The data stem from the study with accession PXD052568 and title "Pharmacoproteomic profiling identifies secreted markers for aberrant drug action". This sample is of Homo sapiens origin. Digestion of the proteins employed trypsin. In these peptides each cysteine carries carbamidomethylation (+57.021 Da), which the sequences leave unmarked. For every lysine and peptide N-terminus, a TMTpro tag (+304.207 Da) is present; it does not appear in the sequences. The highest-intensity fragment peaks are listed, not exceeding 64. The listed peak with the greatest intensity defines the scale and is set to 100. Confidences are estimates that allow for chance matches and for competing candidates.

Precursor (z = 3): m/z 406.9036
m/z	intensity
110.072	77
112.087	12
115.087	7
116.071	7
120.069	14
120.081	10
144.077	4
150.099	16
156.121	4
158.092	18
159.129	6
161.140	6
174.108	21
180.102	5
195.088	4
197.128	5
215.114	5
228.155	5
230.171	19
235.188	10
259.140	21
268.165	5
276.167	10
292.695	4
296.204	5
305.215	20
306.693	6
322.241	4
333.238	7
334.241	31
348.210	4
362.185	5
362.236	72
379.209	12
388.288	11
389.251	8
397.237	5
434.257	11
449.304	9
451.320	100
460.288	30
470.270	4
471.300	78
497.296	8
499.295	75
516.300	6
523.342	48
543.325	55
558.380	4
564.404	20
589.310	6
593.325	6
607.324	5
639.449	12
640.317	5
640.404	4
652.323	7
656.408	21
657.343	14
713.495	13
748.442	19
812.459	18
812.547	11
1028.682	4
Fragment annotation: 276.167: y2 +TR, 389.251: y3 +I, 460.288: y4 +A, 607.324: y5 +M[Oxidation], 362.236: b1 +G, 499.295: b2 +H, 306.693: b3++ +L, 158.092: y1-NH3, 259.140: y2-NH3, 543.325: y5-CH4SO, 589.310: y5-H2O, 656.408: y6-CH4SO, 334.241: a1, 471.300: a2, 110.072: immonium H, 112.087: immonium R-NH3, 305.215: whole tag
Peptide: GHLM[Oxidation]AITR
Conf.: firm
Could also be: none close
Modifications: oxidation on M4
Chemical formula: C46[13C]7H92N14[15N]2O14S
Monoisotopic mass: 1217.6875 Da
Precursor mass error: +1.2 ppm
Matched intensity: 51%
Backbone bonds with an ion: 6 of 7
Source protein: DNA-directed RNA polymerase II subunit RPB1 (POLR2A, P24928)
Location: 1409-1416
Precursor neutral mass: 1217.689 Da
Order not shown by the fragments: T7-R8